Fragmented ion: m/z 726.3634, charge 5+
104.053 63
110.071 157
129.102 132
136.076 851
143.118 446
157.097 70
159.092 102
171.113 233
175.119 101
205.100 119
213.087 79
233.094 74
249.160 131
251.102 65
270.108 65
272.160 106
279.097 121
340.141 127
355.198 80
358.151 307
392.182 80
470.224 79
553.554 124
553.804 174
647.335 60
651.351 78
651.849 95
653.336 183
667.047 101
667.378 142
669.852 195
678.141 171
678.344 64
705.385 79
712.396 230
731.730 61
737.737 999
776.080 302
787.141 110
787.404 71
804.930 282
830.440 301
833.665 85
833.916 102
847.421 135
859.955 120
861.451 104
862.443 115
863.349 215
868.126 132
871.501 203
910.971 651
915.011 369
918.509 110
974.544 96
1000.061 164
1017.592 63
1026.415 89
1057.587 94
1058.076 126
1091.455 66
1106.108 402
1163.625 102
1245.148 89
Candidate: AVTMSDSNGYIYDPDGISPEKLAWVMELKNKR - good, 90%
Molecular formula: C160H251N41O51S2
Theoretical neutral mass: 3626.7749 Da
Explained intensity: 60%
Protein's organism: Akkermansia muciniphila
Precursor neutral mass: 3626.781 Da
Residues whose order the peaks leave open: A1-V2, M4-G9, G16-I17, P19-W24, M26-K31
Matched peaks:
* 104.053 = immonium M
* 136.076 = immonium Y
* 143.118 = a(2)
* 159.092 = immonium W
* 171.113 = b(2)
* 175.119 = y(1)
* 205.100 = internal TM-CO
* 213.087 = internal DP
* 233.094 = internal TM
* 251.102 = internal YD-CO
* 270.108 = internal PDG
* 272.160 = b(3)
* 279.097 = internal YD
* 355.198 = internal PEK
* 392.182 = internal IYD
* 470.224 = internal PDGIS
* 667.047 = y(17)³⁺
* 667.378 = y(17)³⁺+i
* 705.385 = y(18)³⁺
* 737.737 = y(19)³⁺
* 776.080 = y(20)³⁺
* 830.440 = y(21)³⁺
* 863.349 = b(9)
* 868.126 = y(22)³⁺
* 871.501 = y(14)²⁺
* 915.011 = y(15)²⁺
* 918.509 = y(7)
* 1000.061 = y(17)²⁺
* 1017.592 = y(8)
* 1026.415 = b(10)
* 1057.587 = y(18)²⁺
* 1106.108 = y(19)²⁺
* 1163.625 = y(20)²⁺
* 1245.148 = y(21)²⁺

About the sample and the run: Derived from Akkermansia muciniphila ATCC BAA-835. The digestion used trypsin. Instrument: Orbitrap Exploris 480; fragmentation: HCD.